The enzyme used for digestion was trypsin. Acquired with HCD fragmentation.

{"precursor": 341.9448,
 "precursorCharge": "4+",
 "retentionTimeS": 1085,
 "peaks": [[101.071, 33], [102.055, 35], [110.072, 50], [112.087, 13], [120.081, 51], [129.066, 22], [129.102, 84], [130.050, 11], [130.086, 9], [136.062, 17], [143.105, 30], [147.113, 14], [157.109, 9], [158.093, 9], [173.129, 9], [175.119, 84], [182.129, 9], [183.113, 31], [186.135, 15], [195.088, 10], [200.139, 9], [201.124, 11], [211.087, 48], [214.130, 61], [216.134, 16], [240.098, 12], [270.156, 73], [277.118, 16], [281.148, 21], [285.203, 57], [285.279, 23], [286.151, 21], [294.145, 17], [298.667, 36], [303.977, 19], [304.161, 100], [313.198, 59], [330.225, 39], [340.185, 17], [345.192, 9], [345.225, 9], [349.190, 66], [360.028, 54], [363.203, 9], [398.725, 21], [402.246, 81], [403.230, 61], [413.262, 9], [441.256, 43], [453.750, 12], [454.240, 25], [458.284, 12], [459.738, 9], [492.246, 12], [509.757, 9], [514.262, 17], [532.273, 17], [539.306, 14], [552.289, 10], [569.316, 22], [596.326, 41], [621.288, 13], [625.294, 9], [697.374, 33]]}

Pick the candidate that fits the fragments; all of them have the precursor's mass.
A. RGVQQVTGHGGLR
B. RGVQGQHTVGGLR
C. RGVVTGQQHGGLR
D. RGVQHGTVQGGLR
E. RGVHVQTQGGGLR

Final answer: A, RGVQQVTGHGGLR. b and y ions matched: 14 for A, 6 for B, 7 for C, 6 for D and 6 for E.

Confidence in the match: 0.99
Ions assigned:
175.119: y1
402.246: y4
270.156: y5^2
349.190: y7^2
214.130: b2
313.198: b3
285.203: a3
110.072: imm H
441.256: b4
596.326: y6
298.667: y6^2
101.071: imm Q
697.374: y7
183.113: VT-18 internal
454.240: y9-17^2
569.316: b5
398.725: y8^2
340.185: y7-18^2
186.135: a2
539.306: y5
112.087: imm R-17
453.750: y9-18^2
201.124: VT internal
195.088: GH internal
552.289: b5-17
157.109: y1-18
345.225: y3
173.129: VT-28 internal
413.262: a4
158.093: y1-17